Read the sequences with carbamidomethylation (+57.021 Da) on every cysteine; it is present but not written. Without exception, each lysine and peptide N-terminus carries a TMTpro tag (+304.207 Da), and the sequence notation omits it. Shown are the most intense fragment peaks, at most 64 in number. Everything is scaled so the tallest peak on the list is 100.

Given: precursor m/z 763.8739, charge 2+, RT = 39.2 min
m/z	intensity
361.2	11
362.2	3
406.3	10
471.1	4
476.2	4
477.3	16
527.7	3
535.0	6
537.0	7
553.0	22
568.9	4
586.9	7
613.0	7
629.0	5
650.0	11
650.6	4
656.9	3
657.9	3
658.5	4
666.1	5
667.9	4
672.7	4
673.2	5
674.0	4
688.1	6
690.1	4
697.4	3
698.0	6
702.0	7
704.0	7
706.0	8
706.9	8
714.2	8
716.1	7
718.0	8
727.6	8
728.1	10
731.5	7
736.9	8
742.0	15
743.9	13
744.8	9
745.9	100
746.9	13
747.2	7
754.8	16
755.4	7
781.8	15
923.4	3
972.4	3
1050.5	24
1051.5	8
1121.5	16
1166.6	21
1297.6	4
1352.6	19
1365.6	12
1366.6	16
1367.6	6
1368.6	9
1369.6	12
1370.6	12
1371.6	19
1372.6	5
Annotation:
y3 361.2
y4 476.2
y9 1050.5
y10 1121.5
b1 406.3
b2 477.3
b6 923.4
b8 1166.6
b10 1352.6
p-H2O(2+) 754.8
y3+i 362.2
First choice: TAPGEYQDADR
Probability correct: 99%
Molecular formula: C58[13C]7H100N16[15N]2O24
Monoisotopic mass: 1525.7333 Da
Explained intensity: 22%
Bond coverage: 6 of 10
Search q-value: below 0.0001
Order taken from the database: P3-Y6, A9-D10

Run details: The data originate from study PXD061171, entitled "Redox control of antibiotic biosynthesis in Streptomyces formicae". Species sampled: Streptomyces formicae. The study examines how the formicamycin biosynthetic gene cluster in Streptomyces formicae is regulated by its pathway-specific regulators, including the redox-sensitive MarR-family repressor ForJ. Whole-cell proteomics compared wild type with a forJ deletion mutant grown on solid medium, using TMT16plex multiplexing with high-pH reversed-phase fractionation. Experimental condition: material: whole-cell biomass; medium: SFM agar; time: 5 days growth. Enzymatic digestion was performed using trypsin. The instrument was Orbitrap Eclipse, and the fragmentation method was CID. Fragment tolerance: 0.5 m/z.